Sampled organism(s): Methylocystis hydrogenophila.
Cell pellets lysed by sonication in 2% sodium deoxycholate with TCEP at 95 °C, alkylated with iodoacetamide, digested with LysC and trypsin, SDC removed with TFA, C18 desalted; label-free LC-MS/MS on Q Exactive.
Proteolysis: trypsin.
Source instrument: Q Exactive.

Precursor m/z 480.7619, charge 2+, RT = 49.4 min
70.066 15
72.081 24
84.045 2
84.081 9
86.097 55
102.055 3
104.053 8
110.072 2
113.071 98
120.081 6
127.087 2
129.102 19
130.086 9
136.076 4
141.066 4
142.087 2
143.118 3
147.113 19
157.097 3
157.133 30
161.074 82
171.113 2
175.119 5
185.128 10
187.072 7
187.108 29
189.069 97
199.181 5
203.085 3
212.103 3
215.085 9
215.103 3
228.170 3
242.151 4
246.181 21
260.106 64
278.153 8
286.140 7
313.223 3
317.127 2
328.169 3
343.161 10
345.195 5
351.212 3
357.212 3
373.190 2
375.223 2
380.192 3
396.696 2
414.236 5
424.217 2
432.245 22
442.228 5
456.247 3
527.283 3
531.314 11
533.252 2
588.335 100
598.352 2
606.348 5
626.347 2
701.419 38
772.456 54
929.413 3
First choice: GMALGVGEVK - 99%
Molecular formula: C41H73N11O13S
Intensity explained: 76%
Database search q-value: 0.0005
Observed mass: 959.509 Da
Labelled peaks:
72.081,V immonium
84.045,E-H2O immonium
84.081,K-NH3 immonium
86.097,L/I immonium
102.055,E immonium
104.053,M immonium
129.102,y1-H2O
130.086,y1-NH3
143.118,LG-CO internal
147.113,y1
157.097,GV internal
157.133,AL-CO internal
161.074,a2
171.113,LG internal
185.128,AL internal
187.072,GE internal
189.069,b2
203.085,MA internal
228.170,y2-H2O
242.151,ALG internal
246.181,y2
260.106,b3
286.140,VGE internal
343.161,GVGE internal
345.195,a4
351.212,y7(2+)
357.212,y3-H2O
373.190,b4
375.223,y3
414.236,y4-H2O
432.245,y4
531.314,y5
588.335,y6
701.419,y7
772.456,y8